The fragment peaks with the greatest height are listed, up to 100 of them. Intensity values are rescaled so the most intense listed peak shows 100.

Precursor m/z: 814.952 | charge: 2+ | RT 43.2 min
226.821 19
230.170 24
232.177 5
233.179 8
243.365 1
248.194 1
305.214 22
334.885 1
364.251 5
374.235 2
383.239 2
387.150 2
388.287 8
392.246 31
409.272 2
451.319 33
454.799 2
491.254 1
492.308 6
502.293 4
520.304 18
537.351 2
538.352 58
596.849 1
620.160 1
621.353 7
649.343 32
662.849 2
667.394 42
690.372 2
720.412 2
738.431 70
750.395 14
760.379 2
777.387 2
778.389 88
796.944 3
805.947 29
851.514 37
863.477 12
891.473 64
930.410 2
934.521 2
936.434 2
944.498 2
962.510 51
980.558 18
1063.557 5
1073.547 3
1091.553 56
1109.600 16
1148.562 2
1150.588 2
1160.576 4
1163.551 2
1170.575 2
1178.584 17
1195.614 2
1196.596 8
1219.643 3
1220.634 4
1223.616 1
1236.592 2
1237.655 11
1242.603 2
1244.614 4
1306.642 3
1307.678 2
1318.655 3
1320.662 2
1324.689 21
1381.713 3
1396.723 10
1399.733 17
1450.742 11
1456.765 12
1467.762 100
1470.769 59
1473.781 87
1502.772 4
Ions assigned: {"451.319": "y(1) +K(tmtpro)", "538.352": "y(2) +S", "667.394": "y(3) +E", "738.431": "y(4) +A", "851.514": "y(5) +I", "980.558": "y(6) +E", "1109.600": "y(7) +E", "1237.655": "y(8) +Q", "392.246": "b(1) +(tmtpro)-S", "520.304": "b(2) +Q", "649.343": "b(3) +E", "778.389": "b(4) +E", "891.473": "b(5) +I", "962.510": "b(6) +A", "1091.553": "b(7) +E", "1178.584": "b(8) +S", "1219.643": "y(8)-18", "1220.634": "y(8)-17", "502.293": "b(2)-18", "760.379": "b(4)-18", "944.498": "b(6)-18", "1073.547": "b(7)-18", "1160.576": "b(8)-18", "364.251": "a(1)", "492.308": "a(2)", "621.353": "a(3)", "750.395": "a(4)", "863.477": "a(5)", "934.521": "a(6)", "1063.557": "a(7)", "1150.588": "a(8)", "805.947": "p-18(2+)", "387.150": "int QEE", "305.214": "cleaved tag"}
Possible peptides:
1) (tmtpro)-SQEEIAESK(tmtpro) (99%)
Modifications: a TMTpro tag on the N-terminus and a TMTpro tag on K9 | Molecular formula: C57[13C]14H119N13[15N]4O25 | Explained intensity: 63% | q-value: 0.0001 | Protein's organism: Bdellovibrio bacteriovorus | Residues whose order the peaks leave open: none

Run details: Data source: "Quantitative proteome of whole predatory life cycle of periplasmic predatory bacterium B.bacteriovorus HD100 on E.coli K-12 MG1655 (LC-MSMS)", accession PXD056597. Taxonomy: Bdellovibrio bacteriovorus HD100. Sample details: strain: HD100 and K-12 MG1655; material: cell pellet; genotype: wild type; medium: Ca/HEPES buffer. Digestion enzyme: trypsin. These spectra were measured on Orbitrap Fusion Lumos.